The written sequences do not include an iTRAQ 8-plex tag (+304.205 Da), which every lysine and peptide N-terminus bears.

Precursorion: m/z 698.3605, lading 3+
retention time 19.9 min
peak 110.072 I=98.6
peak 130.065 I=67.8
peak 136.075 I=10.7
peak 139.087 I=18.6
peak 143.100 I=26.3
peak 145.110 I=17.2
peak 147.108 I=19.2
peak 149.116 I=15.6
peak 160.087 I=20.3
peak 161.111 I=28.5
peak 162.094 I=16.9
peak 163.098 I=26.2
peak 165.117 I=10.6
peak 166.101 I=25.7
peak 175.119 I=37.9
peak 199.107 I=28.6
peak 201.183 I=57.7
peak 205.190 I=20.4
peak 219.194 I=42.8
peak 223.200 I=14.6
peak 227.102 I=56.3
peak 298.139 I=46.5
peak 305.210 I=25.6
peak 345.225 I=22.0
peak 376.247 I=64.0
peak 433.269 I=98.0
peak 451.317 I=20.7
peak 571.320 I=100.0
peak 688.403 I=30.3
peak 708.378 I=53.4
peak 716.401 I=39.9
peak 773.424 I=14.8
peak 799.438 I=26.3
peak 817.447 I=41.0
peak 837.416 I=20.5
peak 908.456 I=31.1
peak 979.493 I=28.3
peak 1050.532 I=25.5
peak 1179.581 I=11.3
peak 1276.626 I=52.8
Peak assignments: [(571.320, "y5"), (110.072, "immonium H"), (433.269, "b2"), (376.247, "b1"), (227.102, "int PE"), (708.378, "y6"), (1276.626, "y12"), (298.139, "int PEA"), (817.447, "b5"), (716.401, "b4"), (175.119, "y1"), (908.456, "y8"), (688.403, "a4"), (199.107, "int TP"), (979.493, "y9"), (799.438, "b5-H2O"), (305.210, "intact tag"), (1050.532, "y10"), (345.225, "y3"), (837.416, "y7"), (1179.581, "y11")]
Best candidate: AGPWTPEAAAEHPEAVR (firm, 99%)
Modifications: only the fixed ones; Monoisotopic mass: 2092.0645 Da; Precursor error: -2.3 ppm; Explained intensity: 66%; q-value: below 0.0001; Source protein: Betaine-homocysteine methyltransferase (A0A3Q1FD74); Location: 62-78; Taxon: Acanthochromis polyacanthus; Measured neutral mass: 2092.060 Da; Order taken from the database: P3-W4, P13-E14, A15-V16

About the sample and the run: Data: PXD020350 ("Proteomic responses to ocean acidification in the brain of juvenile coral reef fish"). In terms of species, the sample is from Acanthochromis polyacanthus. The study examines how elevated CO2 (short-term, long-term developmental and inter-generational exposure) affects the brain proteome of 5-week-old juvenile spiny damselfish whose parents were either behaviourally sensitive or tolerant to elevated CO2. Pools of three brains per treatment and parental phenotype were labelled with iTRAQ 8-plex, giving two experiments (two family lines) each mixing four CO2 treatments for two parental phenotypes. Sample details: material: whole brain; time: juvenile, 5 weeks old; extract: protein, tryptic peptides, SCX fractionated; mixed channels: control and elevated CO2 (short-term, long-term, inter-generational) for sensitive and tolerant parental phenotypes. For digestion, trypsin was used. Instrument of acquisition: Q Exactive HF.